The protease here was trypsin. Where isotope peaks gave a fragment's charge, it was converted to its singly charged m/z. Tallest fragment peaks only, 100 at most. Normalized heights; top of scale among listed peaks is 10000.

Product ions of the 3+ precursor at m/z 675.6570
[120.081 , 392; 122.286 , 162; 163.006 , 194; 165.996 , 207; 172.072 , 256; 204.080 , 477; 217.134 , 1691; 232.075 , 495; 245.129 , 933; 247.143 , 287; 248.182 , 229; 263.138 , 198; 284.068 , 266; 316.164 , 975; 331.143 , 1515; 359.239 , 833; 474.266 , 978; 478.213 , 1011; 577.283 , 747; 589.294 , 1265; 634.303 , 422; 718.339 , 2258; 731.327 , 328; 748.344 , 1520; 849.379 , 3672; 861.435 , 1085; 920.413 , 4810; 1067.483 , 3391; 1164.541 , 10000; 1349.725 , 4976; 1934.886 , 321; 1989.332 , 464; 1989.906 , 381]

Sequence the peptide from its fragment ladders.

The precursor has m/z 675.6570 and charge 3+, which gives a neutral mass of 2023.949 Da.

With water plus a proton (19.018) as the starting point, the y ladder from the C-terminus reads:
y(n) 359.239: +340.221 = a stretch of undetermined residues
y(n) 474.266: +115.027 = D
y(n) 589.294: +115.028 = D
y(n) 718.339: +129.045 = E
y(n) 849.379: +131.040 = M
y(n) 920.413: +71.034 = A
y(n) 1067.483: +147.070 = F
y(n) 1164.541: +97.058 = P
The gap from the last y ion to the whole peptide (MH+) is 860.42, which corresponds to a stretch of undetermined residues

b-ion series, N-terminus onward, starting at 1.007 (a proton):
b2 232.075: +231.068 = a gap consistent with A + C(+57.02)
b3 331.143: +99.068 = V
b4 478.213: +147.070 = F
b5 577.283: +99.070 = V
b6 634.303: +57.020 = G
b7 748.344: +114.041 = N
b8 861.435: +113.091 = L/I

Sequence with mass gaps: <gap 231.068>VFVGNLPFAMEDD<gap 340.221>. L = Leu or Ile.

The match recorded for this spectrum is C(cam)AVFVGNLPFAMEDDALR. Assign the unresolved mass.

Gap 231.068 -> C(cam)A (231.068)
Gap 340.221 -> ALR (340.222)
The whole peptide comes to 2023.950 Da, against 2023.949 measured.

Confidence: 99%
Marked peaks:
- y10, 1164.541
- y8, 920.413
- y7, 849.379
- y9, 1067.483
- y6, 718.339
- internal PF-28, 217.134
- b7, 748.344
- b3, 331.143
- y5, 589.294
- b8, 861.435
- b4, 478.213
- y4, 474.266
- internal PFA, 316.164
- internal PF, 245.129
- y3, 359.239
- b5, 577.283
- b2, 232.075
- a2, 204.080
- b6, 634.303
- imm F, 120.081
- b7-17, 731.327
- internal VF, 247.143
- internal GN, 172.072